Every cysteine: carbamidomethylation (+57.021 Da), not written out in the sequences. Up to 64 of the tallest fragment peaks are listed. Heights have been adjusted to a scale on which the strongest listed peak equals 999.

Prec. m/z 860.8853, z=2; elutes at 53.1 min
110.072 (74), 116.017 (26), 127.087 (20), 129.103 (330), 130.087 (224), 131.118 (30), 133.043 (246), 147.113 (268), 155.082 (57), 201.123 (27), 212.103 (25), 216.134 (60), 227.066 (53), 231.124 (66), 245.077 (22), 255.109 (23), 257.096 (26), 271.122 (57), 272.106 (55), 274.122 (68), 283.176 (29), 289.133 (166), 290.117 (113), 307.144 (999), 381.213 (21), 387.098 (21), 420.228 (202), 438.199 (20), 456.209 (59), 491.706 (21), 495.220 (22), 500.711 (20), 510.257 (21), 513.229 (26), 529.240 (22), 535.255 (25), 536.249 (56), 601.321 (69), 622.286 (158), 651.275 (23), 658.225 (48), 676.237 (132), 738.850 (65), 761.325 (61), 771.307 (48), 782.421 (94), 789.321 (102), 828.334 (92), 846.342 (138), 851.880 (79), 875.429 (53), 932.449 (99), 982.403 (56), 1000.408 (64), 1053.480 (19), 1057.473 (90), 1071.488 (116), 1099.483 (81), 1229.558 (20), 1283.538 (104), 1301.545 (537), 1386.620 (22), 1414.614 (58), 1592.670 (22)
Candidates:
  EDCDRLGPGVSDICK [99%]
Modifications: only the fixed ones
Theoretical neutral mass: 1719.7556 Da
Precursor mass error: +0.2 ppm
Bond coverage: 11 of 14
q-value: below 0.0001
Measured neutral mass: 1719.756 Da
Order not shown by the fragments: E1-D2, C3-D4, P8-G9
Matched peaks:
- 307.14: y2
- 1301.55: b12
- 129.10: y1-18
- 147.11: y1
- 133.04: immonium C(cam)
- 130.09: y1-17
- 420.23: y3
- 289.13: y2-18
- 622.29: y5
- 846.34: b7
- 676.24: b5
- 1071.49: a10
- 290.12: y2-17
- 1283.54: b12-18
- 789.32: b6
- 932.45: y9
- 828.33: b7-18
- 1099.48: b10
- 851.88: p-18(2+)
- 601.32: y11(2+)
- 274.12: int IC
- 738.85: y13(2+)
- 1000.41: b9
- 761.33: a6
- 456.21: int PGVSD
- 155.08: int GP
- 982.40: b9-18
- 875.43: y8
- 227.07: b2-18
- 771.31: b6-18
- 658.23: b5-18
- 212.10: int GPG
- 535.26: y4
- 651.28: b12(2+)
- 245.08: b2
- 387.10: b3-18
- 491.71: b9-18(2+)
- 127.09: int GP-28
- 500.71: b9(2+)

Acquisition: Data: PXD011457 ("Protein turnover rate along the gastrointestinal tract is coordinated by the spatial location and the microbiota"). The sample analysed here came from Mus musculus. Recorded for this sample: fraction: SAX fraction pH 11. The proteins underwent trypsin digestion. Fragmentation method: HCD.